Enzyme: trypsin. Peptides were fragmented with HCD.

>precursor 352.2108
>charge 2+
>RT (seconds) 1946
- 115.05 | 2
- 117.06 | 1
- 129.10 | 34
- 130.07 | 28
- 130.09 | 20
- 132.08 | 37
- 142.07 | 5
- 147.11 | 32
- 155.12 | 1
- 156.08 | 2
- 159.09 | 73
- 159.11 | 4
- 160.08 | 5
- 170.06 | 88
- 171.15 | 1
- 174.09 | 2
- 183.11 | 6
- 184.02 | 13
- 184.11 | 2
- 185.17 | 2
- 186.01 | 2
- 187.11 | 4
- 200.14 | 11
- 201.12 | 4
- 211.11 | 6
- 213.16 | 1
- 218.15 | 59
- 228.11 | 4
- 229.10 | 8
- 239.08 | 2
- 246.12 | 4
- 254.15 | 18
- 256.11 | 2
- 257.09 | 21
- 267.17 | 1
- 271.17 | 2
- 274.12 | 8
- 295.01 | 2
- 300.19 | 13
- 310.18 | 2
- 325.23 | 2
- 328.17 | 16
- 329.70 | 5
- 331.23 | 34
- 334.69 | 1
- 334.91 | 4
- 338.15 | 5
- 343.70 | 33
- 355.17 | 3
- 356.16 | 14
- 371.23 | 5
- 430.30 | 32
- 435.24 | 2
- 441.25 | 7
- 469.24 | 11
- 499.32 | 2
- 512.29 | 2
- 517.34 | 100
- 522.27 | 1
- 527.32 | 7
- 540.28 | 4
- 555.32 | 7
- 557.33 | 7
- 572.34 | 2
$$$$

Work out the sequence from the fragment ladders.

Precursor (2+) at m/z 352.2108: neutral mass 702.407 Da.

y series from the C-terminal end, starting value H2O + H+ (19.018):
y1 147.11: +128.09 = K
y2 218.15: +71.04 = A
y3 331.23: +113.08 = L/I
y4 430.30: +99.07 = V
y5 517.34: +87.04 = S
Intact peptide (MH+) less the final y ion: 186.07 = W

Answer: the peptide is WSVIAK, with calculated mass 702.406 Da. The mass differences alone cannot distinguish L from I.

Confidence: almost certain, 99%
Annotation: 129.10 -> y1-H2O; 130.09 -> y1-NH3; 147.11 -> y1; 159.09 -> Imm-W; 159.11 -> int(SV-CO); 185.17 -> int(VI-CO); 187.11 -> int(SV); 200.14 -> y2-H2O; 201.12 -> y2-NH3; 213.16 -> int(VI); 218.15 -> y2; 246.12 -> a2; 256.11 -> b2-H2O; 274.12 -> b2; 300.19 -> int(SVI); 331.23 -> y3; 343.70 -> parent-NH3++; 371.23 -> int(SVIA); 430.30 -> y4; 499.32 -> y5-H2O; 517.34 -> y5